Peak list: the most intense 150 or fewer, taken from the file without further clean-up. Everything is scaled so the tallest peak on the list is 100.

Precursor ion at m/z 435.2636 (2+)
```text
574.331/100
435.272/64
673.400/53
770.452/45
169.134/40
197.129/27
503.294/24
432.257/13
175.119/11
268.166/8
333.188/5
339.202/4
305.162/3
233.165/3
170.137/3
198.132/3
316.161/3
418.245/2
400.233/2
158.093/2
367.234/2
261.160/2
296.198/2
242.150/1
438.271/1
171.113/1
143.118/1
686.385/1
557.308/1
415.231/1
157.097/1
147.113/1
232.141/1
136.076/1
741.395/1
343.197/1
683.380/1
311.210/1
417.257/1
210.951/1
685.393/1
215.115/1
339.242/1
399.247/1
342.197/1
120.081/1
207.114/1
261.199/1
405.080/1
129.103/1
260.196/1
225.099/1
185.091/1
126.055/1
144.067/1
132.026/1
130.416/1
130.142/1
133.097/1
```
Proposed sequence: VPVAAVTGR
Confidence in the match: very high, 99%
Mods: none | Formula: C38H68N12O11 | Calculated mass: 868.5131 Da | Precursor mass error: -0.5 ppm | Share of listed intensity explained: 80% | Measured neutral mass: 868.513 Da
Peak identities: 143.12 (internal-VA-CO), 158.09 (y1-NH3), 169.13 (a2), 170.14 (a2 M+1), 171.11 (internal-VA), 175.12 (y1), 197.13 (b2), 198.13 (b2 M+1), 215.12 (y2-NH3), 232.14 (y2), 242.15 (internal-VAA), 268.17 (internal-PVA), 296.20 (b3), 316.16 (y3-NH3), 333.19 (y3), 339.20 (internal-PVAA), 343.20 (internal-AAVT), 367.23 (b4), 415.23 (y4-NH3), 432.26 (y4), 438.27 (b5), 503.29 (y5), 557.31 (y6-NH3), 574.33 (y6), 673.40 (y7), 770.45 (y8)

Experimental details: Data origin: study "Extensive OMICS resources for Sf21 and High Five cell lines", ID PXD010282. Species in the dataset: Spodoptera frugiperda and Trichoplusia ni. Experimental condition: strain: High Five; material: cells; extract: tryptic peptides, high pH reversed-phase prefractionated; method: MaxQuant Andromeda peak list, HCD FTMS. Enzymatic digestion was performed using trypsin. Where isotope peaks gave a fragment's charge, it was converted to its singly charged m/z.